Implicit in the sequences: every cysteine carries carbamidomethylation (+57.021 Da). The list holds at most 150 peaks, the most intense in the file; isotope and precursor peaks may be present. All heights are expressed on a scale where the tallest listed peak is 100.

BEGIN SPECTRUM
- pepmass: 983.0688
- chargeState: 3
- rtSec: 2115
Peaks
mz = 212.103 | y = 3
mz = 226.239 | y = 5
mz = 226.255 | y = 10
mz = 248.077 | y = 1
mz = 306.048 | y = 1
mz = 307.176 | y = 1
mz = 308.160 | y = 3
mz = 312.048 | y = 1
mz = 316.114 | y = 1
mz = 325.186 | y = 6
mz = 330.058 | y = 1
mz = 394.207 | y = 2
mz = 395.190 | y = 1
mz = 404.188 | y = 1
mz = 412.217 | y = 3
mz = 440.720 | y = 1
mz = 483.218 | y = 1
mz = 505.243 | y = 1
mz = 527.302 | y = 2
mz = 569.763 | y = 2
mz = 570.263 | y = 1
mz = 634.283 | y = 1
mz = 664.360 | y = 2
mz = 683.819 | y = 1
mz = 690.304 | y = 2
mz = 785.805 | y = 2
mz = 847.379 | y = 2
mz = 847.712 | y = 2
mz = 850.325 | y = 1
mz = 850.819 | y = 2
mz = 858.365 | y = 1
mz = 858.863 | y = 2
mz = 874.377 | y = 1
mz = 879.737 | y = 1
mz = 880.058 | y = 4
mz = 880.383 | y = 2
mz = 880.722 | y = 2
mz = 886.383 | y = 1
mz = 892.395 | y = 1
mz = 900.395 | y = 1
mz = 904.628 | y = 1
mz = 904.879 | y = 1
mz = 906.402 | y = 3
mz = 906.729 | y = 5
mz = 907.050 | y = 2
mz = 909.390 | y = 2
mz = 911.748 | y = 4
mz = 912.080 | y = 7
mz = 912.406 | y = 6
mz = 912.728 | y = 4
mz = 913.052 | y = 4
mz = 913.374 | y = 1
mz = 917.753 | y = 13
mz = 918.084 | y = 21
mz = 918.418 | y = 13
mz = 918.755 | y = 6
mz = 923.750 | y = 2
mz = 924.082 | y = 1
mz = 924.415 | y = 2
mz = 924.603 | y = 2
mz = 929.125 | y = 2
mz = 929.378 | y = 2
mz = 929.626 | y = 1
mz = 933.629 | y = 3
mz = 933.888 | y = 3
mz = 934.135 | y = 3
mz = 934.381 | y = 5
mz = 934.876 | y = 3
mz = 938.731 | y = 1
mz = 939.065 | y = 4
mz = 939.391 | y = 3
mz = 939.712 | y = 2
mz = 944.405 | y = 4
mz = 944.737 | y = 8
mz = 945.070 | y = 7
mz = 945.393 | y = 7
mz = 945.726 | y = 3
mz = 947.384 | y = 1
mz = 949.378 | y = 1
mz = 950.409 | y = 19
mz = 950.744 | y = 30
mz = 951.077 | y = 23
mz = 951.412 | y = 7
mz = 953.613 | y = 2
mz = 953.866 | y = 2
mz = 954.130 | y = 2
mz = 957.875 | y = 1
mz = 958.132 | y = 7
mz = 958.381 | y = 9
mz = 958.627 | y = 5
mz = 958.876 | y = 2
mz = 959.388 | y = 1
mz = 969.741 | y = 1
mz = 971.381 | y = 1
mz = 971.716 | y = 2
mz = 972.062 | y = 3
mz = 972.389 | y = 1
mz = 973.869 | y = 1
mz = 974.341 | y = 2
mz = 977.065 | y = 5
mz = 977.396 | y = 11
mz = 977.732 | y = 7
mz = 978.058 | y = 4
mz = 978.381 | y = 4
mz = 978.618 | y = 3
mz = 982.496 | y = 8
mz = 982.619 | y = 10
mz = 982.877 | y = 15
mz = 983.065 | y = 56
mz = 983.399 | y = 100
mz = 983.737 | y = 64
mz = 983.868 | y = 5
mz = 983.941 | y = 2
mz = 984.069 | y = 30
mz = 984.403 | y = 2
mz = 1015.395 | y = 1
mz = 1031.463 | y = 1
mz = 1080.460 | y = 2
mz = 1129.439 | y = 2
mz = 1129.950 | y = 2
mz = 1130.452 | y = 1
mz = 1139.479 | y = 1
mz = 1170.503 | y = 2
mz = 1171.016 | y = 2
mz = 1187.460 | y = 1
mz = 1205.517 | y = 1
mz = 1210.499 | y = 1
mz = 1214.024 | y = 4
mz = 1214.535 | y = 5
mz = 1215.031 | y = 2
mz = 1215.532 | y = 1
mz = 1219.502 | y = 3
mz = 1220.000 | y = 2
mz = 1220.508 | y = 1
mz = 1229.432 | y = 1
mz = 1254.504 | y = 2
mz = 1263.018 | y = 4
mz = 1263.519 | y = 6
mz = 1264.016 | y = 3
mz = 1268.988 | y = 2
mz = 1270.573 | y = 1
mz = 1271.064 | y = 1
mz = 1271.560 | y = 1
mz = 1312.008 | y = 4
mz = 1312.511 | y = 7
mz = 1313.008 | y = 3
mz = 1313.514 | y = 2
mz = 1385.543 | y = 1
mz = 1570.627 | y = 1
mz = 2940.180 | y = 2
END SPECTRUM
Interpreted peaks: {"527.302": "y4", "664.360": "y5 +H", "440.720": "y7++ +SE", "505.243": "y8++ +E", "569.763": "y9++ +E", "634.283": "y10++ +E", "683.819": "y11++ +V", "850.819": "y13++ +S[+79.9663]S[+79.9663]", "1129.439": "y18++", "1312.008": "y21++ +SYD", "212.103": "b2 +NP", "325.186": "b3 +L", "412.217": "b4 +S", "690.304": "b6 +YD", "1080.460": "y18-H3PO4++", "1219.502": "y20-H3PO4++", "1263.018": "y21-H3PO4++", "307.176": "b3-H2O", "308.160": "b3-NH3", "394.207": "b4-H2O", "395.190": "b4-NH3", "950.409": "prec-H3PO4+++", "977.065": "prec-H2O+++", "977.396": "prec-NH3+++", "983.065": "prec+++", "570.263": "y9++ isotope", "950.744": "prec-H3PO4+++ isotope", "951.077": "prec-H3PO4+++ 2nd isotope", "951.412": "prec-H3PO4+++ 3rd isotope", "977.732": "prec-NH3+++ isotope", "978.058": "prec-NH3+++ 2nd isotope", "983.399": "prec+++ isotope", "983.737": "prec+++ 2nd isotope", "984.069": "prec+++ 3rd isotope", "1129.950": "y18++ isotope", "1130.452": "y18++ 2nd isotope", "1220.000": "y20-H3PO4++ isotope", "1220.508": "y20-H3PO4++ 2nd isotope", "1263.519": "y21-H3PO4++ isotope", "1264.016": "y21-H3PO4++ 2nd isotope", "1312.511": "y21++ isotope", "1313.008": "y21++ 2nd isotope", "1313.514": "y21++ 3rd isotope"}
Sequence: NPLSYDTQGRDS[+79.9663]S[+79.9663]VEEESEHSHKR (confidence 0.75); NPLSYDT[+79.9663]QGRDSS[+79.9663]VEEESEHSHKR (confidence 0.10); NPLSYDT[+79.9663]QGRDS[+79.9663]SVEEESEHSHKR (confidence 0.10)
The fragments leave the site open.

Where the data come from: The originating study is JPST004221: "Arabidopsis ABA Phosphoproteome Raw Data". Sample organism: Arabidopsis thaliana. Proteolytic enzyme: trypsin. The spectra come from Q Exactive, and fragmentation was by HCD.